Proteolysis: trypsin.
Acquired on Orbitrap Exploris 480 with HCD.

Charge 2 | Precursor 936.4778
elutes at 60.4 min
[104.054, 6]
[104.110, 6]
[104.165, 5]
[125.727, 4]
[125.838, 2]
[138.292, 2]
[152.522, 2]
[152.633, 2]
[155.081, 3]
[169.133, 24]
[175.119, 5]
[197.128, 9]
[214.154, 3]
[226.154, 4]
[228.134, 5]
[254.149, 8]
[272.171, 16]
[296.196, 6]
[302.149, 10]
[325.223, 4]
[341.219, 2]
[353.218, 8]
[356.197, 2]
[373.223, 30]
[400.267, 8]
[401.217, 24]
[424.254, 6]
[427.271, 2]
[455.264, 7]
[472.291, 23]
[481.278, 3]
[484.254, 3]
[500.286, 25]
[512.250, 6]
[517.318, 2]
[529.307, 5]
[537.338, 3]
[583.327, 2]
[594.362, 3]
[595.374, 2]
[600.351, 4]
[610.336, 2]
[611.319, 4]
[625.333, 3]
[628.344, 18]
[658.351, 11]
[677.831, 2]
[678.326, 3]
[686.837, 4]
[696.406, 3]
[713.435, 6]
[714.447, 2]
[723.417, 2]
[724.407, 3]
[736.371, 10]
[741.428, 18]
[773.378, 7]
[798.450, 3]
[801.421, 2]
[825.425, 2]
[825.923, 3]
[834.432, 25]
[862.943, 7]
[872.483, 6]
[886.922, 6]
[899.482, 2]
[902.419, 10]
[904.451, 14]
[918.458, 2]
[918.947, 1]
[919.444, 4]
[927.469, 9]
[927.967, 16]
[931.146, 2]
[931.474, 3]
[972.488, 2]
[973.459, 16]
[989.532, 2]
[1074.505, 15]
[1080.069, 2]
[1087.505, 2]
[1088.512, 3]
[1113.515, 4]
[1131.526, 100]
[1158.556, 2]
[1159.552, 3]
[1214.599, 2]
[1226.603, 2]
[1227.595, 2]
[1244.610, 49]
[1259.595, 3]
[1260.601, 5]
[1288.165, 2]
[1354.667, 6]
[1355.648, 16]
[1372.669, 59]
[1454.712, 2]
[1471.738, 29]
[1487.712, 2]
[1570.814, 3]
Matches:
- FGPVVQIGTAEDEEKPR - almost certain
Molecular formula: C82H130N22O28; Calculated mass: 1870.9425 Da; Explained intensity: 78%; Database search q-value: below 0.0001; Order taken from the database: none
Matched peaks: 155.081 int. GP, 175.119 y1, 226.154 int. KP, 228.134 int. VQ, 272.171 y2, 296.196 int. PVV, 302.149 b3, 341.219 int. VQI, 353.218 int. GPVV, 373.223 a4, 400.267 y3, 401.217 b4, 424.254 int. PVVQ, 472.291 a5, 500.286 b5, 529.307 y4, 537.338 int. PVVQI, 594.362 int. PVVQIG, 600.351 a6, 610.336 b6-H2O, 611.319 b6-NH3, 628.344 b6, 658.351 y5, 677.831 y12-H2O++, 678.326 y12-NH3++, 686.837 y12++, 713.435 a7, 723.417 b7-H2O, 724.407 b7-NH3, 736.371 y13++, 741.428 b7, 773.378 y6, 798.450 b8, 825.425 y15-H2O++, 825.923 y15-NH3++, 834.432 y15++, 862.943 y16++, 902.419 y7, 927.469 precursor-H2O++, 927.967 precursor-NH3++, 973.459 y8, 1074.505 y9, 1113.515 y10-H2O, 1131.526 y10, 1214.599 b12, 1226.603 y11-H2O, 1227.595 y11-H2O isotope, 1244.610 y11, 1354.667 y12-H2O, 1355.648 y12-NH3, 1372.669 y12, 1454.712 y13-NH3, 1471.738 y13, 1570.814 y14
Looks chimeric with: VPGMNITADGNPSGNATVR, charge 2, m/z 935.96; its peaks: 197.128 b2, 254.149 b3, 801.421 y8, 972.488 y10, 1087.505 y11, 1259.595 y13